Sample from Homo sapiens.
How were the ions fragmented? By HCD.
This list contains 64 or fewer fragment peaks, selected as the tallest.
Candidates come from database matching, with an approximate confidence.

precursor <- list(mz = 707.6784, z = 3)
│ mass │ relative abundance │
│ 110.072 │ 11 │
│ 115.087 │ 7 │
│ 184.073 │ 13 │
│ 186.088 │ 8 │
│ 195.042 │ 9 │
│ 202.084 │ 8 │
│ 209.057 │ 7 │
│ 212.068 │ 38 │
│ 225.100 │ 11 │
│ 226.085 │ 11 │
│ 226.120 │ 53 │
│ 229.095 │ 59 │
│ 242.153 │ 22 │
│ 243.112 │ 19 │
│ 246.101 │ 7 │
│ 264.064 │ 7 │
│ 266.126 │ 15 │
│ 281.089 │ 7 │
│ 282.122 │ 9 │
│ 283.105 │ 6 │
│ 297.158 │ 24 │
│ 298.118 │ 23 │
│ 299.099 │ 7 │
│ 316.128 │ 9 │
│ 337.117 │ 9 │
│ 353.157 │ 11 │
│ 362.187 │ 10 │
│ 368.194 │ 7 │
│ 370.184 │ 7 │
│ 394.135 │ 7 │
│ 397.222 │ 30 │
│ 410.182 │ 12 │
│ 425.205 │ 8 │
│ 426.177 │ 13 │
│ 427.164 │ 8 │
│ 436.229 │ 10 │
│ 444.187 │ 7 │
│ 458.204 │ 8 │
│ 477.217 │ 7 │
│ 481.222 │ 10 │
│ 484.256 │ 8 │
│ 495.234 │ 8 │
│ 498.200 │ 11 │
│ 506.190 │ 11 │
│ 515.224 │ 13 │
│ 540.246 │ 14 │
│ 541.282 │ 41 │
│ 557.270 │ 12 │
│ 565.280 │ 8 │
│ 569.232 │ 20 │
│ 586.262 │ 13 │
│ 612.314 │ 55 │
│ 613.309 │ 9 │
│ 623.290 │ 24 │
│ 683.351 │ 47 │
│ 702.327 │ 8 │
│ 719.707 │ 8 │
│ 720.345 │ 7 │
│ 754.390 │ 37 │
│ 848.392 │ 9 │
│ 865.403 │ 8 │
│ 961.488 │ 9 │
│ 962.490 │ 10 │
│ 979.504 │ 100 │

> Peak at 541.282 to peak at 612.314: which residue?
Measured gap 71.032 versus residue mass 71.037: a match to alanine (A).

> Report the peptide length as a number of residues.
Number of residues: 21.

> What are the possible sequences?
- NNSQIASGQNQPQAAAGSHQL: 99%

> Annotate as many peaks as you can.
y3 = 397.222, y4 = 484.256, y5 = 541.282, y6 = 612.314, y7 = 683.351, y8 = 754.390, y10 = 979.504, b2 = 229.095, b3 = 316.128, b4 = 444.187, b5 = 557.270, y2-H2O = 242.153, y10-H2O = 961.488, b2-NH3 = 212.068, b3-H2O = 298.118, b3-NH3 = 299.099, b4-H2O = 426.177, b4-NH3 = 427.164, b5-NH3 = 540.246, internal NS-H2O = 184.073, internal GQ = 186.088, internal NS = 202.084, internal SH = 225.100, internal QP = 226.120, internal QN = 243.112, internal HQ = 266.126, internal GSH = 282.122, internal PQA = 297.158, internal SHQ = 353.157, internal PQAA = 368.194, internal GSHQ = 410.182, immonium H = 110.072, y10-H2O 13C = 962.490

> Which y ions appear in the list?
y3, y4, y5, y6, y7, y8 and y10.